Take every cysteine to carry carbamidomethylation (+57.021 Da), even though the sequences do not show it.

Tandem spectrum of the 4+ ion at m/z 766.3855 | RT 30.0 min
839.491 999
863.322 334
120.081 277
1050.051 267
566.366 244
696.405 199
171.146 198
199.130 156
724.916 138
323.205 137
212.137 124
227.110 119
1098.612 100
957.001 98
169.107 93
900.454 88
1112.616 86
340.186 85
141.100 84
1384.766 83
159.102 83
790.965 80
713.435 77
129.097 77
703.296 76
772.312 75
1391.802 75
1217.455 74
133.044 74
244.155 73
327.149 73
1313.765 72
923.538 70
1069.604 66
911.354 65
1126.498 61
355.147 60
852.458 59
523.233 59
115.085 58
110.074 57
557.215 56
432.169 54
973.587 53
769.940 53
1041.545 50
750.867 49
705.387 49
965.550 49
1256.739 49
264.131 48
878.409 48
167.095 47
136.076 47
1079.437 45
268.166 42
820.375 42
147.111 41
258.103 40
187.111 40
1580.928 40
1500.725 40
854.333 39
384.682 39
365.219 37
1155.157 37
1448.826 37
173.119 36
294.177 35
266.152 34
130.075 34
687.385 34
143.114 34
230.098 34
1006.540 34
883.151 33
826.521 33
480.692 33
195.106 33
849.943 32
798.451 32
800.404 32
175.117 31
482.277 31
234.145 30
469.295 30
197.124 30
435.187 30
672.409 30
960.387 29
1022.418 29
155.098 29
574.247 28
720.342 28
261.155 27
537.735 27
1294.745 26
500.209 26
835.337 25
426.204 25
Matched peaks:
mz,ion
147.11,y(1)
566.37,y(5)
713.44,y(6)
826.52,y(7)
973.59,y(8)
1256.74,y(11)
1313.77,y(12)
1580.93,y(15)
790.97,y(15)++
839.49,y(16)++
923.54,y(18)++
574.25,b(4)
703.30,b(5)
863.32,b(6)
432.17,b(6)++
480.69,b(7)++
1217.46,b(9)
696.41,y(6)-NH3
266.15,internal-PAP
268.17,internal-PVA
355.15,internal-CPP
365.22,internal-APPV
523.23,internal-PPCPA
120.08,Imm-F
133.04,Imm-C(cam)
Proposed sequence: [Delta:H(2)C(2)]-KCCVECPPCPAPPVAGPSVFLFPPKPK (fair)

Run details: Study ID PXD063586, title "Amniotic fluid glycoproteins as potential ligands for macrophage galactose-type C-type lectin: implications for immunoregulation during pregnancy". The sample is from Homo sapiens. Sample conditions: material: amniotic fluid. Proteolysis: trypsin. Acquisition was done on Orbitrap Exploris 480.